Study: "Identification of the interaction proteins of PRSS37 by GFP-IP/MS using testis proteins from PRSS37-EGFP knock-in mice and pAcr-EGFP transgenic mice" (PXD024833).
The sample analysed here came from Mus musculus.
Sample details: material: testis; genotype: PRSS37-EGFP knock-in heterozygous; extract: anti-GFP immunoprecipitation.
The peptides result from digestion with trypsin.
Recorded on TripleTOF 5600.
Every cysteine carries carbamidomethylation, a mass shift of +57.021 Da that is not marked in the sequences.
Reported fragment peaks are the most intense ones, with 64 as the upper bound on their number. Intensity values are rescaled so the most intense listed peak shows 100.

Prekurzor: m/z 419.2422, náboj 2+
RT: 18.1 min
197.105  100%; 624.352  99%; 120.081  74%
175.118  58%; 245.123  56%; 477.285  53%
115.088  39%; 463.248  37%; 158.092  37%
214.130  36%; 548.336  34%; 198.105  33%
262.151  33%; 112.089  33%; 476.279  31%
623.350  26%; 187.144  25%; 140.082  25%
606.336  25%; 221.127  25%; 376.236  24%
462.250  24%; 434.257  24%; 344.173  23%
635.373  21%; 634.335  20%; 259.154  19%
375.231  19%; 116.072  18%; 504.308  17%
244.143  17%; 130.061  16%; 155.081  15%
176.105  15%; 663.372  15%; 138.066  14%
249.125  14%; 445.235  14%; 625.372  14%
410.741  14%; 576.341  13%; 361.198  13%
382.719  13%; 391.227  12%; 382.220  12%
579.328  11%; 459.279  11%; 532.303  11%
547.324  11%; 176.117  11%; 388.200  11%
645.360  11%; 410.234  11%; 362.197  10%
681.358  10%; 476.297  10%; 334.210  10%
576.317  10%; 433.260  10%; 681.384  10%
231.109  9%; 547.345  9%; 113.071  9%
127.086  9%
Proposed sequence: LVSYLSR
Estimated probability: 20%
Other candidates: GRFTISR isolated at M+1 15%; VYSLLSR 5%; VYSILSR 5%; something unlisted 55%
Annotation under the best match: 175.118: y1 | 262.151: y2 | 375.231: y3 | 463.248: b4 | 576.341: b5 | 663.372: b6 | 158.092: y1-17 | 244.143: y2-18 | 245.123: y2-17 | 645.360: b6-18 | 635.373: a6 | 410.234: p-18(2+)